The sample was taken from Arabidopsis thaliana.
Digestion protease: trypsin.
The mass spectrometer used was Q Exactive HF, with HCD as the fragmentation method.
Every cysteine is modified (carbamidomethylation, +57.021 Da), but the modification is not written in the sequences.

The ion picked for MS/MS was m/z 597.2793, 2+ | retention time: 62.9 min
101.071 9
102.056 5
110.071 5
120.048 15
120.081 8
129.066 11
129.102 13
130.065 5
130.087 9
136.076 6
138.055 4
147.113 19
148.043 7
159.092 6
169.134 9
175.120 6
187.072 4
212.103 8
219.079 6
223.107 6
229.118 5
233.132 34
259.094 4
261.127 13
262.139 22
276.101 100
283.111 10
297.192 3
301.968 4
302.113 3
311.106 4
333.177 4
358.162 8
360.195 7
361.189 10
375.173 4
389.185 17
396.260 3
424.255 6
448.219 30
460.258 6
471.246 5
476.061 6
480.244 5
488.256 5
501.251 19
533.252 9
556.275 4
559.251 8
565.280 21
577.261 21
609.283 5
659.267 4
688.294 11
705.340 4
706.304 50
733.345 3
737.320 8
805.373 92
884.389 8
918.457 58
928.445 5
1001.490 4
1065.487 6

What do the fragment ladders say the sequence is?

The precursor is at m/z 597.2793, its charge is 2+, and its neutral mass is 1192.544 Da.

y ions in order from the C-terminus, measured from water plus a proton (19.018):
y1 147.113: +128.095 = K
y2 262.139: +115.026 = D
y3 448.219: +186.080 = W
y4 577.261: +129.042 = E
y5 706.304: +129.043 = E
y6 805.373: +99.069 = V
y7 918.457: +113.084 = L/I
y8 1065.487: +147.030 = M(+15.99)
Remaining mass between the last y ion and MH+: 128.06 = a gap (could be Q, or A + G, in either order)

Here is the b series, read from the N-terminus and starting from a proton (1.007):
b ion 129.066: +128.059 = a gap (could be Q, or A + G, in either order)
b ion 276.101: +147.035 = M(+15.99)
b ion 389.185: +113.084 = L/I
b ion 488.256: +99.071 = V

These steps get as far as [128.059 Da]M[+15.9949]LVEEWDK, leaving the gaps open. L is written for L/I.

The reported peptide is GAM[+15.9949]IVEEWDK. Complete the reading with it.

The gap of 128.059 is GA, calculated 128.059.
Its calculated mass is 1192.543 Da, and the precursor gives 1192.544.

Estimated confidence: very strong, 99%
Interpreted peaks:
101.071  a2
102.056  Imm-E
129.066  b2
129.102  y1-H2O
130.087  y1-NH3
147.113  y1
159.092  Imm-W
212.103  b3-CH4SO
219.079  internal AM[+15.9949]
229.118  internal VE
233.132  internal M[+15.9949]I-CO
259.094  internal EE
261.127  internal M[+15.9949]I
262.139  y2
276.101  b3
302.113  internal WD
358.162  internal VEE
360.195  internal M[+15.9949]IV
361.189  a4
389.185  b4
424.255  b5-CH4SO
448.219  y3
460.258  a5
471.246  internal IVEE
488.256  b5
501.251  y8-CH4SO^2
533.252  y8^2
559.251  y4-H2O
565.280  precursor-CH4SO^2
577.261  y4
688.294  y5-H2O
706.304  y5
805.373  y6
918.457  y7
1001.490  y8-CH4SO
1065.487  y8